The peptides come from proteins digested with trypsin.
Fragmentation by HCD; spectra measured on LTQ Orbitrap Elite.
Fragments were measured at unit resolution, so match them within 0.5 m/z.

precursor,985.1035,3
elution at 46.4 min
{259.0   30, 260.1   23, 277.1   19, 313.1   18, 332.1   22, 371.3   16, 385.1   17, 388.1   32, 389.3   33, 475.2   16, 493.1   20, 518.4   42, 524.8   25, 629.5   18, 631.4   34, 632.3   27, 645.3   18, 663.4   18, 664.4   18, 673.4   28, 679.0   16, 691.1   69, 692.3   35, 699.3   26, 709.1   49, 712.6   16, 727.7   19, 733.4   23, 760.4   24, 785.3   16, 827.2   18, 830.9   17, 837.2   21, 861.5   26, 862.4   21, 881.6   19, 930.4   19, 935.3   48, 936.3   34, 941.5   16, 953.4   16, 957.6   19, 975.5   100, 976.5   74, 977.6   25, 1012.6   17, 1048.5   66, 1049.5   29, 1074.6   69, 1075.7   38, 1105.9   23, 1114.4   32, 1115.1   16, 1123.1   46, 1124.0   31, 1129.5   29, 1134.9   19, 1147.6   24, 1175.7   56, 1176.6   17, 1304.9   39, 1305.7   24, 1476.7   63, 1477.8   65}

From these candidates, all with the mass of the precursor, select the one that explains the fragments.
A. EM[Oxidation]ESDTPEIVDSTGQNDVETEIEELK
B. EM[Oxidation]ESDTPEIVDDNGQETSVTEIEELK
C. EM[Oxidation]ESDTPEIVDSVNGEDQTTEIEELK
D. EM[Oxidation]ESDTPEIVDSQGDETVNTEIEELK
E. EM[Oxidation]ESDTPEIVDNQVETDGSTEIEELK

EM[Oxidation]ESDTPEIVDSQGDETVNTEIEELK, listed as D. Matching b and y ions: 15 for A, 15 for B, 15 for C, 20 for D and 16 for E.

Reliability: 99%
Peak identities: b2-H2O 259.0, b2 277.1, y3-H2O 371.3, y3 389.3, b4-H2O 475.2, b4 493.1, y4 518.4, y5 631.4, y6 760.4, y7 861.5, b8 935.3, b8 13C 936.3, y17^2 953.4, y8-H2O 957.6, y8 975.5, y8 13C 976.5, b9 1048.5, b9 13C 1049.5, y9 1074.6, y9 13C 1075.7, y20^2 1123.1, b10-H2O 1129.5, b10 1147.6, y10 1175.7, y10 13C 1176.6, y11 1304.9, y11 13C 1305.7, y13 1476.7, b13 1477.8